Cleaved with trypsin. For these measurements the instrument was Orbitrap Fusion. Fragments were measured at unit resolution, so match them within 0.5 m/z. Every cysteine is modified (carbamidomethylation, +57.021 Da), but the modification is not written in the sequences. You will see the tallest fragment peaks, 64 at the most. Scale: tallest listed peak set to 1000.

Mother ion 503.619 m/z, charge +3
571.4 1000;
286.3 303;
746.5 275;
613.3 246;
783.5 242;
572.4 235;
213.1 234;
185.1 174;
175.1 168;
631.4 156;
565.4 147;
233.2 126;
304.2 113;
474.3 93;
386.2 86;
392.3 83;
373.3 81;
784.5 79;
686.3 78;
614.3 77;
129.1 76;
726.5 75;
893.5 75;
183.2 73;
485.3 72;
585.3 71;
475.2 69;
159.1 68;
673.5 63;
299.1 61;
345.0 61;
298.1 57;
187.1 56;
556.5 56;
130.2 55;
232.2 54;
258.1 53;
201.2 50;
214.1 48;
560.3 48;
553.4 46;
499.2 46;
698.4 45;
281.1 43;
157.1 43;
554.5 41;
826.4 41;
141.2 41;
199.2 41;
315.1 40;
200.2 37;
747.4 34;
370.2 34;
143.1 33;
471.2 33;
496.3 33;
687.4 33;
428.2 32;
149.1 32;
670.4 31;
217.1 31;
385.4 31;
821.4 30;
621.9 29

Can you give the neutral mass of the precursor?
The neutral mass is 1507.835 Da, from (m/z − 1.00728) × 3.

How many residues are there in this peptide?
Residue count: 15.

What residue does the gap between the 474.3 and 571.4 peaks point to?
The gap comes to 97.1. The residue that fits is proline (P), residue mass 97.1.

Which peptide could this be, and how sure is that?
KVAADAGIPDPTVVR (high)

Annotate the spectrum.
157.1: y1-H2O
175.1: y1
286.3: y5^2+
299.1: b3
370.2: b4
373.3: y3
392.3: y7^2+
474.3: y4
485.3: b5
553.4: y5-H2O
571.4: y5
572.4: y5 13C
613.3: b7
614.3: b7 13C
686.3: y6
687.4: y6 13C
726.5: b8
783.5: y7
784.5: y7 13C

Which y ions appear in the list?
y1, y3, y4, y5, y6 and y7.